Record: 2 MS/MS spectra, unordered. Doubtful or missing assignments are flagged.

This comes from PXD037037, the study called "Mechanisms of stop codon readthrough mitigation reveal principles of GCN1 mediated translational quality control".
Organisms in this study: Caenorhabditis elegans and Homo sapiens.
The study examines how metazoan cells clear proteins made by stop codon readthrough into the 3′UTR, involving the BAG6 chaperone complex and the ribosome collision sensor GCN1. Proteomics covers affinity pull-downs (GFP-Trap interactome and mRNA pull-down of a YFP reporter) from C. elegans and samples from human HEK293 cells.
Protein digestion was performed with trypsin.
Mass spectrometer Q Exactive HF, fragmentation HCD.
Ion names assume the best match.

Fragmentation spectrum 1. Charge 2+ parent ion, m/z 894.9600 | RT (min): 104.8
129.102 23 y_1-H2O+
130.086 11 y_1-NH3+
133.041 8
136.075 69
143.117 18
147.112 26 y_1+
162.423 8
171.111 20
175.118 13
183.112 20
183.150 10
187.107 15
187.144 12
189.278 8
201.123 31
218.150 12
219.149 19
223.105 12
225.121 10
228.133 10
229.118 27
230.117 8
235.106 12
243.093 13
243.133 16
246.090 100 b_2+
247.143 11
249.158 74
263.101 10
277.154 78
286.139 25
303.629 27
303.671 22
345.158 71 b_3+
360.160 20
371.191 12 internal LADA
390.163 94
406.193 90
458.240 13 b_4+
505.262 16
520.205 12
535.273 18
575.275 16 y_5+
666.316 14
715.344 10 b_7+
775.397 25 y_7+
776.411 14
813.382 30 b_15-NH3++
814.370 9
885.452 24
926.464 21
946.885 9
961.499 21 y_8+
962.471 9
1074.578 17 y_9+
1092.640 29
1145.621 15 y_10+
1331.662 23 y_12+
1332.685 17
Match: MNVLADALK(cm)SINNAEK
Confidence in the match: 75%
Precursor neutral mass: 1787.905 Da

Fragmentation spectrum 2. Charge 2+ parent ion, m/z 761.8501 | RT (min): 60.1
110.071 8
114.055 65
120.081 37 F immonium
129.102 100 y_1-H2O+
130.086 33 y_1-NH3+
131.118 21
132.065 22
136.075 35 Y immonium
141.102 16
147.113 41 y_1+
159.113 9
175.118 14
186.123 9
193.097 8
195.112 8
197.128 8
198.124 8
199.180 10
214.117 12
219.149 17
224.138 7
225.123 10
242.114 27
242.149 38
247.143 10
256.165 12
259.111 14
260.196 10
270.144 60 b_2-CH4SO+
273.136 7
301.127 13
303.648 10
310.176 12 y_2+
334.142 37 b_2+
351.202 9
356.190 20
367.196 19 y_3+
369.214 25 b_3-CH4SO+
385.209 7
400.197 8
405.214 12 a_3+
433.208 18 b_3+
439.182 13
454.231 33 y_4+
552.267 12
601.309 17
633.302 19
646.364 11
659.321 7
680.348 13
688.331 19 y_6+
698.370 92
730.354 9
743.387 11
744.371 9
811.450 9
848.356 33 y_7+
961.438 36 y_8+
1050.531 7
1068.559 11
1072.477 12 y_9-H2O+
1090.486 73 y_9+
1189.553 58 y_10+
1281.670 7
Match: M(ox)K(cm)VELC(cam)SFSGYK
Confidence in the match: 75%
Precursor neutral mass: 1521.686 Da